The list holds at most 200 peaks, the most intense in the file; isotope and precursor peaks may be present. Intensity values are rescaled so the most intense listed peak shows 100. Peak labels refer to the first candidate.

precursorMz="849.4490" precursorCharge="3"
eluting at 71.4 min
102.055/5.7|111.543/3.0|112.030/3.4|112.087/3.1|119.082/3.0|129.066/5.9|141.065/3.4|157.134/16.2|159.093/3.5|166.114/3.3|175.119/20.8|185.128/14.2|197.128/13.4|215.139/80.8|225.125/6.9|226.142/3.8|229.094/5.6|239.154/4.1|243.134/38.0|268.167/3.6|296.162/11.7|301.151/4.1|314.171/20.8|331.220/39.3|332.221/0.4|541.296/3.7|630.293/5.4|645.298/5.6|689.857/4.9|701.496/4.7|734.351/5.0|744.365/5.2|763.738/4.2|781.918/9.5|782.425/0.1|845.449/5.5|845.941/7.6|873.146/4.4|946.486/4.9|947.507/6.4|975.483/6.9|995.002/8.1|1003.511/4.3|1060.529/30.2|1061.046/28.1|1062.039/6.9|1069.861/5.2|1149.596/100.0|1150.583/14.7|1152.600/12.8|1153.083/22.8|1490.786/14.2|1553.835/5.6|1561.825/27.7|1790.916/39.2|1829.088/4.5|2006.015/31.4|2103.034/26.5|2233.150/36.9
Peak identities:
mz,ion
175.12,y1+ +R
331.22,y2+ +R
166.11,y2++
1149.60,y10+
1490.79,y13+ +LLD
1561.83,y14+ +A
845.45,y15++ +Q
1790.92,y16+ +T
946.49,y17++ +T
2006.02,y18+ +N
1003.51,y18++
1060.53,y19++ +N
2233.15,y20+ +L
1152.60,y21++ +A
243.13,b2+ +EI
314.17,b3+ +A
541.30,b5+ +LN
645.30,y5-NH3+
744.37,y6-NH3+
995.00,y18-NH3++
2103.03,y19-NH3+
225.13,b2-H2O+
296.16,b3-H2O+
102.06,a1+
215.14,a2+
157.13,internal IA-CO
185.13,internal IA
229.09,internal NN
301.15,internal TQA
112.09,immonium R-NH3
332.22,y2+ iso1
ID: EIALNNTTQALLDGLAFVSEDRR (99%)
Modified residues: none | Monoisotopic mass: 2545.3136 Da | Error: +4.5 ppm | Share of listed intensity explained: 76% | Cleavages seen: 12 of 22 | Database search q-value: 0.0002 | Order not fixed by the main ion series: E1-I2, L11-D13, G14-D21

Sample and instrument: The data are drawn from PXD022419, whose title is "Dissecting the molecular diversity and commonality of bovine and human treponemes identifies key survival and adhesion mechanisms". Recorded for this sample: organism: Treponema pedis; material: cell pellet. Proteolysis: trypsin. Instrument used: Q Exactive.